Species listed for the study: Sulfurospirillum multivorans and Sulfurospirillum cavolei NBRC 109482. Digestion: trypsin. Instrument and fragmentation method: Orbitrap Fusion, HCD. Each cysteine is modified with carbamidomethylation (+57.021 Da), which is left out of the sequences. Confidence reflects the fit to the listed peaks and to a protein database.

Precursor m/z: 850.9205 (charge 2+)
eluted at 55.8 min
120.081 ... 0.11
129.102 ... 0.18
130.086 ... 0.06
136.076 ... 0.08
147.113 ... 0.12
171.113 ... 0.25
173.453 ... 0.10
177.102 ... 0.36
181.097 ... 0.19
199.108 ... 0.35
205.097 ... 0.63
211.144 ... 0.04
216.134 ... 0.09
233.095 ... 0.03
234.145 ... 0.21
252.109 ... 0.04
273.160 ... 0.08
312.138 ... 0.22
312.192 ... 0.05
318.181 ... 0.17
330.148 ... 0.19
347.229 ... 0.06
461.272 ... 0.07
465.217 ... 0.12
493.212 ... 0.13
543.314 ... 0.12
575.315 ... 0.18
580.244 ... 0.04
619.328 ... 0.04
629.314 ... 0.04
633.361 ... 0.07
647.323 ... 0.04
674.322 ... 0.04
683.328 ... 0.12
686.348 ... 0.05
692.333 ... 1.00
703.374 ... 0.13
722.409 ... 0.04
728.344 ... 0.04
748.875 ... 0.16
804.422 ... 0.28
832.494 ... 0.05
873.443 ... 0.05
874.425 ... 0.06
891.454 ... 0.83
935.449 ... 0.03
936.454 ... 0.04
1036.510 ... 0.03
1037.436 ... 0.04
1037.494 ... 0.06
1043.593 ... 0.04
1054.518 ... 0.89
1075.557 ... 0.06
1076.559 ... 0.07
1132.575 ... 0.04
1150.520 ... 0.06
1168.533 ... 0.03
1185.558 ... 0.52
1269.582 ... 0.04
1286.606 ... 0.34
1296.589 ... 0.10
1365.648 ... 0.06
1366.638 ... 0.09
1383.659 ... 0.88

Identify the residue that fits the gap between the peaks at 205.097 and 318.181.
That is a gap of 113.084, so it matches leucine or isoleucine (L/I) (residue mass 113.084).

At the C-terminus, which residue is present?
Lysine, K.

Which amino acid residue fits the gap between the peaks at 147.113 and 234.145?
The separation is 87.032, consistent with serine (S) at residue mass 87.032.

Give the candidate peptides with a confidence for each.
1. GFLPTMYSTQNNLSK (confident, 99%)

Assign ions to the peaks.
y_12++: 692.333
y_9+: 1054.518
y_12+: 1383.659
y_8+: 891.454
b_2+: 205.097
y_10+: 1185.558
a_2+: 177.102
internal-PT: 199.108
y_11+: 1286.606
y_7+: 804.422
internal-PT-CO: 171.113
internal-PTM-H2O: 312.138
y_2+: 234.145
internal-PT-H2O: 181.097
internal-PTM: 330.148
y_5+: 575.315
y_1-H2O+: 129.102
b_3+: 318.181
y_13++: 748.875
internal-PTMY: 493.212
y_6+: 703.374
y_12-H2O++: 683.328
y_1+: 147.113
immonium F: 120.081
y_12-NH3+: 1366.638
y_2-H2O+: 216.134
immonium Y: 136.076
y_4+: 461.272
y_8-NH3+: 874.425
y_3+: 347.229
y_9-NH3+: 1037.494
y_12-H2O+: 1365.648
y_1-NH3+: 130.086
y_8-H2O+: 873.443
internal-LPT: 312.192
y_6-NH3+: 686.348
internal-PTMYS: 580.244
b_6+: 647.323
y_11-NH3+: 1269.582
b_6-H2O+: 629.314
internal-LP: 211.144
a_6+: 619.328
y_10-NH3+: 1168.533
y_9-H2O+: 1036.510
internal-TM: 233.095

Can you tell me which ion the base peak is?
That's y_12++ at m/z 692.333, in other words the last 12 residues (PTMYSTQNNLSK), charge 2+.

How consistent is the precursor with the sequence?
The calculated m/z comes out at 850.9193, for an error of +1.5 ppm.